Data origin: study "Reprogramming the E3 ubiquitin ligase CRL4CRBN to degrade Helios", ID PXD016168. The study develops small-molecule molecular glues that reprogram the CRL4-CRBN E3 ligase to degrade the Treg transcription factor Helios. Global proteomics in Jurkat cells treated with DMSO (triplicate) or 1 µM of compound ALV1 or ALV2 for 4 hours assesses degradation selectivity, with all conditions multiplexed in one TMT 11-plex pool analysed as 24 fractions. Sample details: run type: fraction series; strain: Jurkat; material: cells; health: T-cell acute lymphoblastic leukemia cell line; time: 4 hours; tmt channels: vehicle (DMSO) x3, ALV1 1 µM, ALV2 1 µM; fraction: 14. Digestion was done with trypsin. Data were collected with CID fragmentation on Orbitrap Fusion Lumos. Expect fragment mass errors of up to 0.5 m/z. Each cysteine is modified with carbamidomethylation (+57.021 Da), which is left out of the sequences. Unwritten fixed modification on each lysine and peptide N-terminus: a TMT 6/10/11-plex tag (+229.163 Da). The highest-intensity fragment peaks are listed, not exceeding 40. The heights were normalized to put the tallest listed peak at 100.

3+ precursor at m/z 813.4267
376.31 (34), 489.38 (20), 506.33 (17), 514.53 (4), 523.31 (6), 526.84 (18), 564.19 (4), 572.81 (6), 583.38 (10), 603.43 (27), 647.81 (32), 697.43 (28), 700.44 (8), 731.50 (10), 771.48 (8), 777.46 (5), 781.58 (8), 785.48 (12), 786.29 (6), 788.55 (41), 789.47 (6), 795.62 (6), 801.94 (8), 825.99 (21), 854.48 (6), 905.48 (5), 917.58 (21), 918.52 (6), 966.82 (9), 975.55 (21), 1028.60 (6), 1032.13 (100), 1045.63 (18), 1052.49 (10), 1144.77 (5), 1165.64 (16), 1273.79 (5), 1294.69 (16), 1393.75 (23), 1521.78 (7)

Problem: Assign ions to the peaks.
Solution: {"376.31": "y1+", "489.38": "y2+", "506.33": "b2+", "523.31": "y7++", "526.84": "b7++", "572.81": "y8++", "583.38": "b8++", "603.43": "y3+", "647.81": "b9++", "697.43": "b10++", "731.50": "y4+", "771.48": "y5-NH3+", "777.46": "b5+", "788.55": "y5+", "789.47": "y5+ isotope", "825.99": "b12++", "854.48": "b13++", "905.48": "b6+", "917.58": "y6+", "966.82": "y15++ or b15-H2O++", "975.55": "b15++", "1028.60": "y7-NH3+", "1045.63": "y7+", "1052.49": "b7+", "1144.77": "y8+", "1165.64": "b8+", "1273.79": "y9+", "1294.69": "b9+", "1393.75": "b10+", "1521.78": "b11+"}

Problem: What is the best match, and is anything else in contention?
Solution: {"FEPSSQM[Oxidation]IEVQEGQNLK": "almost certain"}

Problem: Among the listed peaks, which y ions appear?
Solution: y1, y2, y3, y4, y5, y6, y7, y8 and y9.